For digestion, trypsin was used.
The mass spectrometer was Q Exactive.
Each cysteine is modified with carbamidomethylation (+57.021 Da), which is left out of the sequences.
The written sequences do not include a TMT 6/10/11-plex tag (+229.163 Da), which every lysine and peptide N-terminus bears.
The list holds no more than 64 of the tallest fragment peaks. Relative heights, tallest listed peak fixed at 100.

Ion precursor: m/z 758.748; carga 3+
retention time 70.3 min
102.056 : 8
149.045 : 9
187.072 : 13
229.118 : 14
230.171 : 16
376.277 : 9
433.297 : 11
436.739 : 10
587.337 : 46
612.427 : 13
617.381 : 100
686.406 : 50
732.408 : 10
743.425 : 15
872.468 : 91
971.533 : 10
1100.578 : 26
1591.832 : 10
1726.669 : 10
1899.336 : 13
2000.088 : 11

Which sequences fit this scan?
{"TAGAGVGEVEVVIMDPSGK": 0.99}

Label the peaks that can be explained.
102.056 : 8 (imm(E))
149.045 : 9 (unassigned)
187.072 : 13 (int(GE))
229.118 : 14 (int(EV))
230.171 : 16 (tag ion)
376.277 : 9 (y1)
433.297 : 11 (y2)
436.739 : 10 (unassigned)
587.337 : 46 (b5)
612.427 : 13 (unassigned)
617.381 : 100 (y4)
686.406 : 50 (b6)
732.408 : 10 (y5)
743.425 : 15 (b7)
872.468 : 91 (b8)
971.533 : 10 (b9)
1100.578 : 26 (b10)
1591.832 : 10 (unassigned)
1726.669 : 10 (unassigned)
1899.336 : 13 (unassigned)
2000.088 : 11 (unassigned)

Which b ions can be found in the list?
b5, b6, b7, b8, b9 and b10.

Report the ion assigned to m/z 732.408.
The ion y5 gives the peak at m/z 732.408; it corresponds to the last 5 residues (DPSGK), charge 1+.